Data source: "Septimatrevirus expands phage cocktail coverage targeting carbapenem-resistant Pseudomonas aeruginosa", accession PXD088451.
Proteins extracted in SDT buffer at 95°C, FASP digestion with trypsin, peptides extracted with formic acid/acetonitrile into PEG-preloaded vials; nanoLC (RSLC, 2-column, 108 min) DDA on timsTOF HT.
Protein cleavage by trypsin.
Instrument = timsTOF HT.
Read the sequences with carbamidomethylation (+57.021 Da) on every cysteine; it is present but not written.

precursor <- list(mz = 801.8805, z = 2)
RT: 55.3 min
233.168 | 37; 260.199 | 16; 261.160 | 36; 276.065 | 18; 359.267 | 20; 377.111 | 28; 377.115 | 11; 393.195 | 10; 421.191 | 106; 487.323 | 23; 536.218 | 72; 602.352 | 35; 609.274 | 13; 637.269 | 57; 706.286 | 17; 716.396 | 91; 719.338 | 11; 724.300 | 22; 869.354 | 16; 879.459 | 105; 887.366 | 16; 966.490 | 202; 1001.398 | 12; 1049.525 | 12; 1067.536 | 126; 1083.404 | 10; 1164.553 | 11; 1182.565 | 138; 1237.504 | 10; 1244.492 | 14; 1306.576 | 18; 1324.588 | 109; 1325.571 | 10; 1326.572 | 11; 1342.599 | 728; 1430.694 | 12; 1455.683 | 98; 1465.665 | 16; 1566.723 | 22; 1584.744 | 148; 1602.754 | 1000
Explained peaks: [(233.17, "a2"), (260.20, "y2"), (261.16, "b2"), (276.07, "int(CD)"), (359.27, "y3"), (377.12, "int(CDT)"), (393.20, "a3"), (421.19, "b3"), (487.32, "y4"), (536.22, "b4"), (602.35, "y5"), (609.27, "a5"), (637.27, "b5"), (706.29, "b6-H2O"), (716.40, "y6"), (719.34, "y12-H2O^2"), (724.30, "b6"), (869.35, "b7-H2O"), (879.46, "y7"), (887.37, "b7"), (966.49, "y8"), (1001.40, "b8"), (1049.53, "y9-H2O"), (1067.54, "y9"), (1164.55, "y10-H2O"), (1182.57, "y10"), (1244.49, "b10"), (1324.59, "y11-H2O"), (1342.60, "y11"), (1455.68, "y12"), (1602.75, "p")]
Rank 1: FICDTSYNDQVLK 99%
Error: +4.3 ppm; Intensity explained: 92%; Bonds covered: 11 of 12; Neutral mass: 1601.746 Da